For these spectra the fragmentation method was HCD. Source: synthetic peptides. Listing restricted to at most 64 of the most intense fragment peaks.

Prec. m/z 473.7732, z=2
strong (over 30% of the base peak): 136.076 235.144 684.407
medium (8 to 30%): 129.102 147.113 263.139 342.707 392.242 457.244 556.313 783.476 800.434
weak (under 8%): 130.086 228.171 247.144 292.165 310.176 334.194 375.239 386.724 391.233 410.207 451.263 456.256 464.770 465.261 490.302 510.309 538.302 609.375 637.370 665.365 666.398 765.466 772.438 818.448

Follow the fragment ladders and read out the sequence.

The neutral mass calculated from the precursor m/z 473.7732 and charge 2+ is 945.532 Da.

Starting from water plus a proton (19.018), the y series reads from the C-terminus:
y1 147.113: +128.095 = K
y2 310.176: +163.063 = Y
y3 457.244: +147.068 = F
y4 556.313: +99.069 = V
y5 684.407: +128.094 = K
y6 783.476: +99.069 = V
Delta (MH+ - last y): 163.06 = Y

We read the b series from the N-terminus, starting from a proton (1.007):
b2 263.139: +262.132 = a gap consistent with V + Y
b3 391.233: +128.094 = K
b4 490.302: +99.069 = V
b5 637.370: +147.068 = F
b6 800.434: +163.064 = Y
How far from the last b ion to MH+ minus water? 128.09 = K

Matched peptide: YVKVFYK. Calculated mass: 945.532 Da.

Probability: 99%
Explained peaks: 684.41 is y5, 235.14 is a2, 136.08 is immonium Y, 263.14 is b2, 556.31 is y4, 129.10 is y1-H2O, 783.48 is y6, 147.11 is y1, 342.71 is y5++, 457.24 is y3, 392.24 is y6++, 800.43 is b6, 310.18 is y2, 490.30 is b4, 637.37 is b5, 538.30 is y4-H2O, 465.26 is precursor-NH3++, 130.09 is y1-NH3, 334.19 is y5-NH3++, 391.23 is b3, 375.24 is int. KVF, 464.77 is precursor-H2O++, 228.17 is int. VK, 410.21 is int. VFY, 247.14 is int. VF, 772.44 is a6, 609.38 is a5, 292.17 is y2-H2O